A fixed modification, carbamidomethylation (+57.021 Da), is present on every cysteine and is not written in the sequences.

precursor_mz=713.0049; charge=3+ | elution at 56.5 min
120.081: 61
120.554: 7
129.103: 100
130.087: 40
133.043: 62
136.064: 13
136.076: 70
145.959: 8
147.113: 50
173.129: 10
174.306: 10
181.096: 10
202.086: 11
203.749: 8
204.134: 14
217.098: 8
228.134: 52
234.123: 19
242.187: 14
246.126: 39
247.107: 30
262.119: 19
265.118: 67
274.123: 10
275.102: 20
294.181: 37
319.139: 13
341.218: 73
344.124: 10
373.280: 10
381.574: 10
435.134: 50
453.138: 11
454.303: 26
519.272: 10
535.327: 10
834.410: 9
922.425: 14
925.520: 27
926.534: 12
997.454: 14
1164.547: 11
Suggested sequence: EYCIKPM(ox)NCPGHVQIFK
Est. probability: 90%
Also possible: none
Mods: oxidation on M7
Mass error: -1.2 ppm
Explained intensity: 75%
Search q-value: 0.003
From protein: Threonine--tRNA ligase (thrS, B4ETK6)
Organism: Proteus mirabilis
Precursor neutral mass: 2135.993 Da
Stretches of unproven order: E1-C3, I4-C9, P10-V13
Annotation:
120.081: 61 "Imm-F"
120.554: 7 "unassigned"
129.103: 100 "y1-H2O"
130.087: 40 "y1-NH3"
133.043: 62 "Imm-C(cam)"
136.064: 13 "unassigned"
136.076: 70 "Imm-Y"
145.959: 8 "unassigned"
147.113: 50 "y1"
173.129: 10 "unassigned"
174.306: 10 "unassigned"
181.096: 10 "unassigned"
202.086: 11 "unassigned"
203.749: 8 "unassigned"
204.134: 14 "y3++"
217.098: 8 "unassigned"
228.134: 52 "internal VQ"
234.123: 19 "unassigned"
242.187: 14 "internal IK"
246.126: 39 "internal CI-CO"
247.107: 30 "unassigned"
262.119: 19 "unassigned"
265.118: 67 "a2"
274.123: 10 "internal CI"
275.102: 20 "b2-H2O"
294.181: 37 "y2"
319.139: 13 "unassigned"
341.218: 73 "internal VQI"
344.124: 10 "unassigned"
373.280: 10 "unassigned"
381.574: 10 "unassigned"
435.134: 50 "b3-H2O"
453.138: 11 "b3"
454.303: 26 "unassigned"
519.272: 10 "unassigned"
535.327: 10 "y4"
834.410: 9 "y14-NH3++"
922.425: 14 "b15++"
925.520: 27 "y8"
926.534: 12 "unassigned"
997.454: 14 "unassigned"
1164.547: 11 "unassigned"

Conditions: The study covers Candida albicans and Proteus mirabilis HI4320. The sample: strain: HI4320; medium: KBM cell culture medium; treatment: none (unconditioned medium); time: 5 h. Digestion: trypsin. Instrument = Q Exactive HF.